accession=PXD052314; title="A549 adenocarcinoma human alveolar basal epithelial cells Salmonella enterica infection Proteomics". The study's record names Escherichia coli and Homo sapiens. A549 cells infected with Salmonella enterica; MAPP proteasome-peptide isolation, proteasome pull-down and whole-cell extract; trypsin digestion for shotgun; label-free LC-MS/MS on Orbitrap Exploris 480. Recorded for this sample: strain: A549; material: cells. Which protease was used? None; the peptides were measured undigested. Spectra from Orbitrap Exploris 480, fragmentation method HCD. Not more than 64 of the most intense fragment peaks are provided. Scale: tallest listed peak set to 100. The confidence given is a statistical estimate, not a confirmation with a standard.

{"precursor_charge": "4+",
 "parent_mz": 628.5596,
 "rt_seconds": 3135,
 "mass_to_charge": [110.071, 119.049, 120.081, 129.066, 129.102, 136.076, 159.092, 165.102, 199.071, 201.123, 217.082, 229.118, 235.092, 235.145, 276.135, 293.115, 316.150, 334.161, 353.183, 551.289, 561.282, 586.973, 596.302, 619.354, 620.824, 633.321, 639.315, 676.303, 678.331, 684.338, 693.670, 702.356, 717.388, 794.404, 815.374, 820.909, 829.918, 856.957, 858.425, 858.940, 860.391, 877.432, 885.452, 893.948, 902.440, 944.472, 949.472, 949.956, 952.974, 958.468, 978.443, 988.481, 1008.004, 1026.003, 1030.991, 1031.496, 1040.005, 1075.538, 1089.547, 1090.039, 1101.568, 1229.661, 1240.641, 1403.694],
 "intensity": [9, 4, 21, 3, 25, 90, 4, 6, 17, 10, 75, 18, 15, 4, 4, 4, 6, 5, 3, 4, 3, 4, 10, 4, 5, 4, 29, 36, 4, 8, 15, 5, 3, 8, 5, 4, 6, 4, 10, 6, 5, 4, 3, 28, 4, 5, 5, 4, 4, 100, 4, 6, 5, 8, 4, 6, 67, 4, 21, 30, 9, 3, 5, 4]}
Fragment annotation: 235.092: y2 +ES, 334.161: y3 +V, 276.135: b2 +FQ, 561.282: b4 +ER, 676.303: b5 +D, 860.391: b7 +PS, 988.481: b8 +K, 1101.568: b9 +I, 551.289: b9^2, 1229.661: b10 +K, 794.404: b13^2 +WGD, 829.918: b14^2 +A, 858.425: b15^2 +G, 893.948: b16^2 +A, 958.468: b17^2 +E, 639.315: b17^3, 1040.005: b18^2 +Y, 693.670: b18^3, 1089.547: b19^2 +V, 217.082: y2-18, 316.150: y3-18, 820.909: b14-18^2, 949.472: b17-18^2, 949.956: b17-17^2, 1030.991: b18-18^2, 1031.496: b18-17^2, 129.066: internal AG, 201.123: internal VE-28, 229.118: internal VE, 293.115: internal EY, 120.081: imm. F, 136.076: imm. Y, 159.092: imm. W
Ranking:
1) FQERDPSKIKWGDAGAEYVVES (0.99)
Monoisotopic mass: 2510.2078 Da
Precursor error: +0.6 ppm
Explained intensity: 75%
From protein: Glyceraldehyde-3-phosphate dehydrogenase (GAPDH, P04406)
Observed mass: 2510.209 Da